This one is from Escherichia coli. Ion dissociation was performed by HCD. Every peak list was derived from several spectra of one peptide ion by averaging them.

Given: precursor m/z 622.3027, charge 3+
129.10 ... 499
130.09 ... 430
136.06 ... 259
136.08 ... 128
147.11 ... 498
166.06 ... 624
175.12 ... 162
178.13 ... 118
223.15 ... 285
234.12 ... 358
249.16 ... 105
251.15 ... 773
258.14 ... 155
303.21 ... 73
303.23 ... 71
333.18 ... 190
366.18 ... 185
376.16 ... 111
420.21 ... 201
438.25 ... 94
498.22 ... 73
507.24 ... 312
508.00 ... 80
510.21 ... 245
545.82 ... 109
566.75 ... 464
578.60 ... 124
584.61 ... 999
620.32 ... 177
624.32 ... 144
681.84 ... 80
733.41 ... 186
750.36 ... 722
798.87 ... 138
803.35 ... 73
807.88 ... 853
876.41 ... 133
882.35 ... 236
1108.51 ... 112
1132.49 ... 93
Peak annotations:
147.11	y1 +K
333.18	y3 +GE
420.21	y4 +S
507.24	y5 +S
620.32	y6 +L
733.41	y7 +I
624.32	y11++
681.84	y12++ +D
750.36	y13++ +H
807.88	y14++ +D
876.41	y15++ +H
584.61	y15+++
251.15	b2 +IH
366.18	b3 +D
1132.49	b9
566.75	b9++
129.10	y1-H2O
130.09	y1-NH3
258.14	y2-H2O
798.87	y14-H2O++
223.15	a2
Candidate: IHDHDRWGDILSSGEK
Posterior probability: 0.99
PTMs: none
Elemental formula: C80H121N25O27
Monoisotopic mass: 1863.8864 Da
Cleavages seen: 11 of 15
Order not shown by the fragments: R6-D9, G14-E15